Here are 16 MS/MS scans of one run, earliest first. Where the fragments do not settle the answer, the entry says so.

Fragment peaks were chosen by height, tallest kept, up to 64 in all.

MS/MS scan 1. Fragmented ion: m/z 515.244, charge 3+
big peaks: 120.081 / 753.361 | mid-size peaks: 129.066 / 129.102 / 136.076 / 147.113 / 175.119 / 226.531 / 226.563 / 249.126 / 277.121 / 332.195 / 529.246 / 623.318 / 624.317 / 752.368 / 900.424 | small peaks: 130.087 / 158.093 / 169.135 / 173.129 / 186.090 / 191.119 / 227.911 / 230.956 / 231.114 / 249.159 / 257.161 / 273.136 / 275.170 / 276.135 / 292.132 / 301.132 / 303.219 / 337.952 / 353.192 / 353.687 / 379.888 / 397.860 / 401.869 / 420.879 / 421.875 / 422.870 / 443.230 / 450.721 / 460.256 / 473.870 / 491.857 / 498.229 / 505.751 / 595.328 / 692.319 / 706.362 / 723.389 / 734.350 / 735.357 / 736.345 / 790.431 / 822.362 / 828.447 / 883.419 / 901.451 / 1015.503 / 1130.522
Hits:
* HYIDYEQEYKR [99%]
Matched peaks: 136.076 (immonium Y); 175.119 (y(1)); 529.246 (b(4)); 301.132 (b(2)); 723.389 (y(5)); 595.328 (y(4)); 706.362 (y(5)-17); 353.687 (y(5)-17^2); 692.319 (b(5)); 273.136 (a(2)); 1130.522 (y(8)); 1015.503 (y(7)); 158.093 (y(1)-17); 303.219 (y(2)); 353.192 (y(5)-18^2)
Another precursor seems to contribute: GAFEYQGQK (2+), giving 129.066 (b(2)); 147.113 (y(1)); 276.135 (b(3)); 332.195 (y(3)); 460.256 (y(4)); 623.318 (y(5)); 752.368 (y(6))

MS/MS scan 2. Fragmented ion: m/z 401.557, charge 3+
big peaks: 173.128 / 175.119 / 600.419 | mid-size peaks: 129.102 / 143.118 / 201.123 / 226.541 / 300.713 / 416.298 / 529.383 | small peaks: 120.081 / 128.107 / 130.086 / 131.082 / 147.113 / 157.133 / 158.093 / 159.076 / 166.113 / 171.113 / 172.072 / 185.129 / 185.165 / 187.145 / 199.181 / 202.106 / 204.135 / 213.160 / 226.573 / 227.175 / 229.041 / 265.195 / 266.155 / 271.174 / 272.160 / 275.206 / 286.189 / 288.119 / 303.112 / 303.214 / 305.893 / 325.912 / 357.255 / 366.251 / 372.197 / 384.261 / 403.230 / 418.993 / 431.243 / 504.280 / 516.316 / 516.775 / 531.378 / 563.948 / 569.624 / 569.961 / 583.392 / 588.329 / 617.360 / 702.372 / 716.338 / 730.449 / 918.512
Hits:
* AVNGMLLNDKK [90%]
Matched peaks: 143.118 (a(2)); 129.102 (y(1)-18); 730.449 (y(6)); 171.113 (b(2)); 147.113 (y(1)); 275.206 (y(2)); 617.360 (y(5)); 130.086 (y(1)-17); 918.512 (y(8)); 504.280 (y(4)); 516.775 (y(9)^2); 431.243 (y(7)^2)

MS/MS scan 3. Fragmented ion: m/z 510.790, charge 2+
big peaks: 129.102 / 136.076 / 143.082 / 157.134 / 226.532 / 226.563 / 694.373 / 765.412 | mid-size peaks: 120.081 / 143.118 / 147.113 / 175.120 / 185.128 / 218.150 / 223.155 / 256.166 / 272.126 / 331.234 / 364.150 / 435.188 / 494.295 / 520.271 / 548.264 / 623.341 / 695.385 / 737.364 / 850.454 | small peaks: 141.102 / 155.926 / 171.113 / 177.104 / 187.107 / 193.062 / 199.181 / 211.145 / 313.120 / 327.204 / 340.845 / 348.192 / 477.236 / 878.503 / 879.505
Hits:
* AAIAAEYLAK [99%]
Matched peaks: 765.412 (y(7)); 694.373 (y(6)); 143.082 (b(2)); 129.102 (y(1)-18); 136.076 (immonium Y); 256.166 (b(3)); 218.150 (y(2)); 147.113 (y(1)); 272.126 (internal AAE); 435.188 (internal AAEY); 331.234 (y(3)); 364.150 (internal AEY); 494.295 (y(4)); 623.341 (y(5)); 477.236 (internal AEYL); 879.505 (y(8) M+1); 878.503 (y(8)); 327.204 (b(4)); 348.192 (internal YLA)

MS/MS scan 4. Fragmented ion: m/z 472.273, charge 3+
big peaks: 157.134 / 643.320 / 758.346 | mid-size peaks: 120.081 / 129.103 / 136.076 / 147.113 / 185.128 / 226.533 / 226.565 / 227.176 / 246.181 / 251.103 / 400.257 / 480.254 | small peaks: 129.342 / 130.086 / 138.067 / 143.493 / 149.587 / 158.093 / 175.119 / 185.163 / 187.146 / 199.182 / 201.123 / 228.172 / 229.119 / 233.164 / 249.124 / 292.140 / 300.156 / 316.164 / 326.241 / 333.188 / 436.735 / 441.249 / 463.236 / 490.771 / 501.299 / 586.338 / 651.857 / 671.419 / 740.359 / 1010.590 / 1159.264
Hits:
* LPGHPELGLTPGVK [90%]
Matched peaks: 246.181 (y(2)); 147.113 (y(1)); 129.103 (y(1)-18); 400.257 (y(4)); 1010.590 (y(10)); 316.164 (b(6)^2); 228.172 (y(2)-18); 501.299 (y(5)); 130.086 (y(1)-17)
Another precursor seems to contribute: AIDYFTGR (2+), giving 175.119 (y(1)); 185.128 (b(2)); 300.156 (b(3)); 333.188 (y(3)); 480.254 (y(4)); 643.320 (y(5)); 758.346 (y(6))

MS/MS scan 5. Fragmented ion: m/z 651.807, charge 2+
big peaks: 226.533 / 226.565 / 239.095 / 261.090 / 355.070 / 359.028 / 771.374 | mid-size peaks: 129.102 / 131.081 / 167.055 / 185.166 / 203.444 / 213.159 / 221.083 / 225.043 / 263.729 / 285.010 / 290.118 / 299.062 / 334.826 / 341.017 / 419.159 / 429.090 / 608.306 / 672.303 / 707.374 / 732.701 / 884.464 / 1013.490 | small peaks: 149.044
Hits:
* SAMEIVGYGM[Oxidation]TK [90%]
Matched peaks: 771.374 (y(7)); 672.303 (y(6)); 419.159 (b(4)); 884.464 (y(8)); 290.118 (b(3)); 131.081 (a(2)); 608.306 (y(6)-64); 129.102 (y(1)-18); 707.374 (y(7)-64); 1013.490 (y(9))

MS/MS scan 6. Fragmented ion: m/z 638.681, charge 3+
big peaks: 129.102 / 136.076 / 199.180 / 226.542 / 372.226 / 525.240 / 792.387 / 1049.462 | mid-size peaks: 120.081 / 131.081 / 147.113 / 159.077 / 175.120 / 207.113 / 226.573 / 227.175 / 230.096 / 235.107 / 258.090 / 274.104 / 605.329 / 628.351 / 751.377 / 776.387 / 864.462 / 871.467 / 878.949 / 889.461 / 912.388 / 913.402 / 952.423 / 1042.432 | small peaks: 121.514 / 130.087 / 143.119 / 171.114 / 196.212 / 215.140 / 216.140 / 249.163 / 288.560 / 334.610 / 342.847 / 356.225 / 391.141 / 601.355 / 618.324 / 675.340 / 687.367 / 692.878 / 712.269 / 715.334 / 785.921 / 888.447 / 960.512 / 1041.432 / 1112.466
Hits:
* LTSKGEPLQALSASNELR [90%]
Matched peaks: 175.120 (y(1)); 776.387 (y(7)); 889.461 (y(8)); 871.467 (y(8)-18); 960.512 (y(9)); 618.324 (y(5)); 215.140 (b(2))

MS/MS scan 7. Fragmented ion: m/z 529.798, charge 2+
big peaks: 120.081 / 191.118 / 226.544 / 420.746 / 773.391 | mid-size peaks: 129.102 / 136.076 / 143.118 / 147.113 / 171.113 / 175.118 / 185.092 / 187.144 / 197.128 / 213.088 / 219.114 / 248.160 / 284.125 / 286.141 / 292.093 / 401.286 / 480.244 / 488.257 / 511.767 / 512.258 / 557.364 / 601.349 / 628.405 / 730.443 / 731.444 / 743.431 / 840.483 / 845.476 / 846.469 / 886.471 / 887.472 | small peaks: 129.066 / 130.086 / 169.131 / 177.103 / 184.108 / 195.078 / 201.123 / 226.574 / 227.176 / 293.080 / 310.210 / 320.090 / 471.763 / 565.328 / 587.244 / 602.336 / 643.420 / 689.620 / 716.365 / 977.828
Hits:
* AFPDAPVITK [99%]
Matched peaks: 120.081 (immonium F); 191.118 (a(2)); 420.746 (y(8)^2); 628.405 (y(6)); 743.431 (y(7)); 840.483 (y(8)); 129.102 (y(1)-18); 147.113 (y(1)); 480.244 (internal PDAPV); 284.125 (internal PDA); 248.160 (y(2)); 557.364 (y(5)); 219.114 (b(2)); 130.086 (y(1)-17); 310.210 (internal PVI)

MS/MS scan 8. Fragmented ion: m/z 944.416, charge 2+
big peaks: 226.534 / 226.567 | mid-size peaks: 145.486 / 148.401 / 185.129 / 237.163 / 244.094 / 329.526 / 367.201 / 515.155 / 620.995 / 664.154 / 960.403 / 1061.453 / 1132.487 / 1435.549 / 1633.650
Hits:
* ALQDAEQATSFDEDYGK [90%]
Matched peaks: 960.403 (y(8)); 1061.453 (y(9)); 1132.487 (y(10)); 367.201 (y(3)); 185.129 (b(2))

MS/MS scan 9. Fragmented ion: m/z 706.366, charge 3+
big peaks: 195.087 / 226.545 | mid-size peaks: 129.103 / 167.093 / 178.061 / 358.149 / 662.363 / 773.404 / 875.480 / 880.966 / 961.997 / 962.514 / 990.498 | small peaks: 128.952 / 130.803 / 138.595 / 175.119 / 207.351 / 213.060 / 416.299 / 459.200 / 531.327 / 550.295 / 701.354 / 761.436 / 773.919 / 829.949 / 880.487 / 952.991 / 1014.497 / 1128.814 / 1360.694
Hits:
* GHYTIGKEQIDNVMDKIR [99%]
Matched peaks: 195.087 (b(2)); 990.498 (y(8)); 961.997 (y(16)^2); 167.093 (a(2)); 773.404 (y(13)^2); 875.480 (y(7)); 662.363 (y(5)); 358.149 (b(3)); 880.487 (y(15)^2); 952.991 (y(16)-18^2); 459.200 (b(4)); 1360.694 (y(11)); 416.299 (y(3)); 1014.497 (b(9)); 175.119 (y(1)); 531.327 (y(4)); 829.949 (y(14)^2); 761.436 (y(6))

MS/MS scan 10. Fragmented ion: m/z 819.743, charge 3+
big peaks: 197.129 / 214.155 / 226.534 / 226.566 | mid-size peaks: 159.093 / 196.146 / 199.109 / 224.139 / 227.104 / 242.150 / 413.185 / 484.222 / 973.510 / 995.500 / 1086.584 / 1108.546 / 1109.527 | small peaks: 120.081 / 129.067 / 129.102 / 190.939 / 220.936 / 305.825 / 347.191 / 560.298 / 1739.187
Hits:
* QLPEWAFNQQEINGNKNVAEK [90%]
Matched peaks: 214.155 (a(2)); 995.500 (y(17)^2); 1108.546 (y(19)^2); 242.150 (b(2)); 973.510 (y(9)); 1086.584 (y(10)); 484.222 (internal PEWA); 224.139 (b(2)-18); 159.093 (immonium W); 413.185 (internal PEW); 120.081 (immonium F); 347.191 (y(3)); 129.102 (y(1)-18); 560.298 (y(5))

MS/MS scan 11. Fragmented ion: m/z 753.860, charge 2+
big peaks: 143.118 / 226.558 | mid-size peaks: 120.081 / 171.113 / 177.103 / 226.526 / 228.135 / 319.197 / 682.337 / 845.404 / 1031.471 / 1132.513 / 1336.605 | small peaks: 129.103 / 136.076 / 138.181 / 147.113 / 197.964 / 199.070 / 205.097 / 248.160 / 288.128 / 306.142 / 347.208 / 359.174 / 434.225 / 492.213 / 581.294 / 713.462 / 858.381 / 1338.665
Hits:
* AVGFTGEYTFDATK [99%]
Matched peaks: 143.118 (a(2)); 1132.513 (y(10)); 1031.471 (y(9)); 171.113 (b(2)); 120.081 (immonium F); 228.135 (b(3)); 177.103 (internal GF-28); 845.404 (y(7)); 1336.605 (y(12)); 319.197 (y(3)); 682.337 (y(6)); 205.097 (internal GF); 581.294 (y(5)); 434.225 (y(4)); 136.076 (immonium Y); 248.160 (y(2)); 129.103 (y(1)-18); 306.142 (internal GFT); 147.113 (y(1))

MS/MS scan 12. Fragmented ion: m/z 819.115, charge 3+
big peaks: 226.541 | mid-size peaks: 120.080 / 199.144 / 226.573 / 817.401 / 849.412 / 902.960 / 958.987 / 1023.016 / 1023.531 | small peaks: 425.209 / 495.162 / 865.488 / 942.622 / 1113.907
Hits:
* VVLVQLAVPSRQDVEEYQNLR [60%]
Matched peaks: 1023.016 (y(17)^2); 958.987 (y(16)^2); 199.144 (b(2)); 817.401 (y(13)^2)

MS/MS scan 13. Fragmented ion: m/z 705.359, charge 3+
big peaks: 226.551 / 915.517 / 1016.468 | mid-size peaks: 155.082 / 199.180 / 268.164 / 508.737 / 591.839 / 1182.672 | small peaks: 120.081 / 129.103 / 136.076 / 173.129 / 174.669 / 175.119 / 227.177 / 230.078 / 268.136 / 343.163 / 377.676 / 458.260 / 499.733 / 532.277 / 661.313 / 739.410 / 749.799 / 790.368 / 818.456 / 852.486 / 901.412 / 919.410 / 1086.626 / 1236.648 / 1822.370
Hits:
* LLHFDIIM[Oxidation]VPEEESQAAR [90%]
Matched peaks: 1016.468 (y(9)); 508.737 (y(9)^2); 199.180 (a(2)); 790.368 (y(7)); 739.410 (b(6)); 919.410 (y(8)); 120.081 (immonium F); 532.277 (y(5)); 175.119 (y(1)); 499.733 (y(9)-18^2); 852.486 (b(7)); 901.412 (y(8)-18); 227.177 (b(2))

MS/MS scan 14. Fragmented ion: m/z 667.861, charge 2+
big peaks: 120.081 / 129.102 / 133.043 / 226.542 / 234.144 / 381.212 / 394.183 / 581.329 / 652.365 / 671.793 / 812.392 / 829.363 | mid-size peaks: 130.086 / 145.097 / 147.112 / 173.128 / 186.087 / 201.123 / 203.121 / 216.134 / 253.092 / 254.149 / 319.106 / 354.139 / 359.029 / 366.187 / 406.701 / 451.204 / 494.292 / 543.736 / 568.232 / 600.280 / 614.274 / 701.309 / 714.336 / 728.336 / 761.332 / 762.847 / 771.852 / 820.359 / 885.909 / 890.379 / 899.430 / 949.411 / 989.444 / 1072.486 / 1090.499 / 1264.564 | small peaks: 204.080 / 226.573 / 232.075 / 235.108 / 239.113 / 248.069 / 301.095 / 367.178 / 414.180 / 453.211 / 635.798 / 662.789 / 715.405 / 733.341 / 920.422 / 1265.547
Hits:
* MVEFLSGVVPTR [60%]
Matched peaks: 120.081 (immonium F); 203.121 (a(2)); 715.405 (y(7))

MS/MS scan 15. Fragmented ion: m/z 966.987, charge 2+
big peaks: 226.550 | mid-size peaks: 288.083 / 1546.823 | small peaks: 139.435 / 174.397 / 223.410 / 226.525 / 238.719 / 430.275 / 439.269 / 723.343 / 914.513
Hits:
* GDDVPSSLTFVDNGVVVGR [60%]
Matched peaks: 288.083 (b(3)); 1546.823 (y(15)); 914.513 (y(9)); 430.275 (y(4))

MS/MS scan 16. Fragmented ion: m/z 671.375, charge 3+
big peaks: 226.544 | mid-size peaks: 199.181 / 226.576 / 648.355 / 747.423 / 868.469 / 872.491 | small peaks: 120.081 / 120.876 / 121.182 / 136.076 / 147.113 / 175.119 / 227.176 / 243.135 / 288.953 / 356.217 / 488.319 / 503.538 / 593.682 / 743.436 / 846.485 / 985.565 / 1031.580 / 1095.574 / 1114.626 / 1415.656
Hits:
* YGLIHNIGIGGAVVC[Carbamidomethyl]SLLR [90%]
Matched peaks: 747.423 (y(6)); 648.355 (y(5)); 868.469 (b(8)); 175.119 (y(1)); 136.076 (immonium Y); 488.319 (y(4)); 846.485 (y(7)); 1031.580 (y(10)); 1095.574 (b(11))

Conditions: The analysed material came from Fomitopsis pinicola. Digestion protease: trypsin. Spectrometer: Orbitrap Exploris 480.